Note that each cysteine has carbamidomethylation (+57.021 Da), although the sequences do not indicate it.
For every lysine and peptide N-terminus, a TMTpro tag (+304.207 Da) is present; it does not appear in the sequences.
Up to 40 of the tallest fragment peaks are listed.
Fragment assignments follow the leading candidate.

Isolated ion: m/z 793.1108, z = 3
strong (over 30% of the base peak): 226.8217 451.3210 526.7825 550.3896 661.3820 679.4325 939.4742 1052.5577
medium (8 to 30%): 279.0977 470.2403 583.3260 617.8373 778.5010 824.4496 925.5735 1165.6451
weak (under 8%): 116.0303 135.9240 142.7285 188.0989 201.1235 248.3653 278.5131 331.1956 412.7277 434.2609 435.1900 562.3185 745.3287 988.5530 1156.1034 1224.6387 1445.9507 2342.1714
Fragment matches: 451.3210 -> y1 | 550.3896 -> y2 | 679.4325 -> y3 | 778.5010 -> y4 | 925.5735 -> y5 | 434.2609 -> b1 | 562.3185 -> b3 | 661.3820 -> b4 | 824.4496 -> b5 | 939.4742 -> b6 | 1052.5577 -> b7 | 1165.6451 -> b8 | 201.1235 -> internal-LS | 279.0977 -> internal-YD | 435.1900 -> internal-GVYD
Top candidate: Q[Deamidated]AGVYDLLSEAFVEVK
Est. probability: 0.99
Other possibilities: none found
Modified residues: deamidation on Q1
Calculated monoisotopic mass: 2376.3074 Da
Mass error: +1.3 ppm
Bond coverage: 12 of 15
Neutral mass: 2376.311 Da
Order taken from the database: A2-G3, S9-A11

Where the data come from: Proteolytic enzyme: trypsin. Instrument for these spectra: Orbitrap Fusion Lumos.